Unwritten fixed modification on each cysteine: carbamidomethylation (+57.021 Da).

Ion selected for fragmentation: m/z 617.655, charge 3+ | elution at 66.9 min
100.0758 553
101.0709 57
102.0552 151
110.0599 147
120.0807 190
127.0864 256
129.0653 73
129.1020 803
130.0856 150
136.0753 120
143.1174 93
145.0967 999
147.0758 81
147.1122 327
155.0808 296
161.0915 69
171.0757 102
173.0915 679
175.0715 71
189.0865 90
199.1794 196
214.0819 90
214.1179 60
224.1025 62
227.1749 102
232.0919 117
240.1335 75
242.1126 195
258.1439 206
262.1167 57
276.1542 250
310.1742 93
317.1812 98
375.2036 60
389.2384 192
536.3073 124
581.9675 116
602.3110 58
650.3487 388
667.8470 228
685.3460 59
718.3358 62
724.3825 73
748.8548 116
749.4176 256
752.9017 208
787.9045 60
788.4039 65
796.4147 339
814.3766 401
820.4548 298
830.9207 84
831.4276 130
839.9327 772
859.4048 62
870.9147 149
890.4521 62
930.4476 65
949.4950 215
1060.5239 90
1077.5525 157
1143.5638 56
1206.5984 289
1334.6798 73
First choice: ATSSGLKEQEAVNFLEK
Est. probability: 0.99
Modifications: none; Chemical formula: C80H131N21O29; Theoretical neutral mass: 1849.9422 Da; Share of listed intensity explained: 75%; Bond coverage: 16 of 16; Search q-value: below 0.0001; From protein: Proteasome subunit alpha type (AXG93_2269s1170, A0A176VLW7); Location: 165-181; Order not fixed by the main ion series: none
What each peak is:
| m/z | ion |
|---|---|
| 101.0709 | imm(Q) |
| 102.0552 | imm(E) |
| 120.0807 | imm(F) |
| 129.1020 | y1-H2O+ |
| 130.0856 | y1-NH3+ |
| 145.0967 | a2+ |
| 147.0758 | int SS-CO |
| 147.1122 | y1+ |
| 155.0808 | b2-H2O+ |
| 161.0915 | int TS-CO |
| 171.0757 | int TS-H2O |
| 173.0915 | b2+ |
| 175.0715 | int SS |
| 189.0865 | int TS |
| 214.0819 | int SSG-H2O |
| 214.1179 | int VN |
| 232.0919 | int SSG |
| 242.1126 | b3-H2O+ |
| 258.1439 | y2-H2O+ |
| 262.1167 | int NF |
| 276.1542 | y2+ |
| 375.2036 | int NFL |
| 389.2384 | y3+ |
| 536.3073 | y4+ |
| 650.3487 | y5+ |
| 667.8470 | y11++ |
| 724.3825 | y12++ |
| 749.4176 | y6+ |
| 752.9017 | y13++ |
| 787.9045 | y14-NH3++ |
| 788.4039 | b15++ |
| 796.4147 | y14++ |
| 820.4548 | y7+ |
| 830.9207 | y15-H2O++ |
| 831.4276 | y15-NH3++ |
| 839.9327 | y15++ |
| 890.4521 | y16++ |
| 949.4950 | y8+ |
| 1060.5239 | y9-NH3+ |
| 1077.5525 | y9+ |
| 1206.5984 | y10+ |
| 1334.6798 | y11+ |

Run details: Biological source: Marchantia polymorpha. Sample details: run type: fraction series; material: thallus with rhizoids; pooled conditions: Tak-1, Tak-2, Mpfer-1, Mpmri-1; extract: strong cation exchange fractionation; fraction: SCX fraction 8. Digest: trypsin. MS instrument: Q Exactive Plus | fragmentation: HCD.